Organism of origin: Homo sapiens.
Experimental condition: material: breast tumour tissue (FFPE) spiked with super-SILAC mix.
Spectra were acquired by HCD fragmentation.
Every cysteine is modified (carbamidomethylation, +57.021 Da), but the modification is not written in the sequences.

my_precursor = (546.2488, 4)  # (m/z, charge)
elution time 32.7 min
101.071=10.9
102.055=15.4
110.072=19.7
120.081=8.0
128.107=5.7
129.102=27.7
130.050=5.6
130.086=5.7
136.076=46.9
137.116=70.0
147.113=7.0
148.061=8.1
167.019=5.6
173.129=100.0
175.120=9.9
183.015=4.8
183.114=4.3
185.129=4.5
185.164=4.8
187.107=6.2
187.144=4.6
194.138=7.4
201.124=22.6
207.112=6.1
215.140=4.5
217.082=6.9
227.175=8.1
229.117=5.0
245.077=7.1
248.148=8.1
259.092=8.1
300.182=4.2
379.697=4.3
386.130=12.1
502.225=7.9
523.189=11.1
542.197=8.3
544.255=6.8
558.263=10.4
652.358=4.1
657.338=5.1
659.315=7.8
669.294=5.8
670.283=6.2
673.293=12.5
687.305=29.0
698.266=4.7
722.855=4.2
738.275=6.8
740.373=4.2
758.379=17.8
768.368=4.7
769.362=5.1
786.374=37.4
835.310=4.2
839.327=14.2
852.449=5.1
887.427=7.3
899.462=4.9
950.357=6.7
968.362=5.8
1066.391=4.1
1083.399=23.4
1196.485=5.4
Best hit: TVETRDGQVIN[+0.9840]ETSQHHDD 99%
Chemical formula: C87H136N28O38
Monoisotopic mass: 2180.9570 Da
Precursor mass error: +4.1 ppm
Matched intensity: 38%
Source protein: Vimentin (VIM, P08670)
Protein's organism: Homo sapiens
Order taken from the database: T1-V2, E3-Q8, S14-Q15, H17-D19
Assignments:
mz,ion
386.130,y3
523.189,y4
738.275,y6
839.327,y7
968.362,y8
1083.399,y9
542.197,y9^2
1196.485,y10
201.124,b2
887.427,b8
722.855,b13^2
950.357,y8-H2O
1066.391,y9-NH3
183.114,b2-H2O
173.129,a2
502.225,internal ETRD
101.071,Q immonium
102.055,E immonium
110.072,H immonium